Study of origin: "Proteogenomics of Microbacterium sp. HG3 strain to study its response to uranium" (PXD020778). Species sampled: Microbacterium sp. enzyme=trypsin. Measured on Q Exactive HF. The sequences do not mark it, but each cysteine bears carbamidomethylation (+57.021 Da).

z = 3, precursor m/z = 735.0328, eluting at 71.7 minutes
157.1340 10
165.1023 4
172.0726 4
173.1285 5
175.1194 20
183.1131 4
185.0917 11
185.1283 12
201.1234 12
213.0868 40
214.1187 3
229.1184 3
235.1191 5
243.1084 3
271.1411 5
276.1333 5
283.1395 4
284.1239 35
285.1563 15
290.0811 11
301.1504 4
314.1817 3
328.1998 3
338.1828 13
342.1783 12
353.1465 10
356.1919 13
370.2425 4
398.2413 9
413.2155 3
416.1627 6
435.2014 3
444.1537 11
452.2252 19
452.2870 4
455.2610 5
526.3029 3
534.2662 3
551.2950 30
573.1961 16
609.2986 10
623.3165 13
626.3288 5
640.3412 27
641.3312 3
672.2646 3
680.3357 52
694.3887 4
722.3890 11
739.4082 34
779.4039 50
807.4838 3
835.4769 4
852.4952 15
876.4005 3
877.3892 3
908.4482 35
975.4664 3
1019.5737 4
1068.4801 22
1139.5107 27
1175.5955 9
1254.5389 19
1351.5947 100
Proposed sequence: IAGGVAGNVIPDACEVEVNYR (0.99)
Calculated mass: 2202.0739 Da; Precursor error: +1.2 ppm; Intensity explained: 85%; Bond coverage: 16 of 20; Precursor neutral mass: 2202.077 Da; Order taken from the database: I1-A2, G3-V5, A6-G7
Fragment assignments: 157.1340 -> a2, 172.0726 -> internal-GN, 175.1194 -> y1, 185.0917 -> internal-PD-CO, 185.1283 -> b2, 201.1234 -> internal-EV-CO, 213.0868 -> internal-PD, 214.1187 -> internal-NV, 229.1184 -> internal-EV, 243.1084 -> internal-AGN, 271.1411 -> internal-GNV, 284.1239 -> internal-PDA, 285.1563 -> internal-AGGV, 290.0811 -> internal-CE, 338.1828 -> y2, 342.1783 -> internal-VAGN, 370.2425 -> a5, 398.2413 -> b5, 435.2014 -> y3-NH3, 444.1537 -> internal-PDAC, 452.2252 -> y3, 526.3029 -> b7, 534.2662 -> y4-NH3, 551.2950 -> y4, 573.1961 -> internal-PDACE, 623.3165 -> b8-NH3, 640.3412 -> b8, 672.2646 -> internal-PDACEV, 680.3357 -> y5, 722.3890 -> b9-NH3, 739.4082 -> b9, 779.4039 -> y6, 852.4952 -> b10, 908.4482 -> y7, 1068.4801 -> y8, 1139.5107 -> y9, 1254.5389 -> y10, 1351.5947 -> y11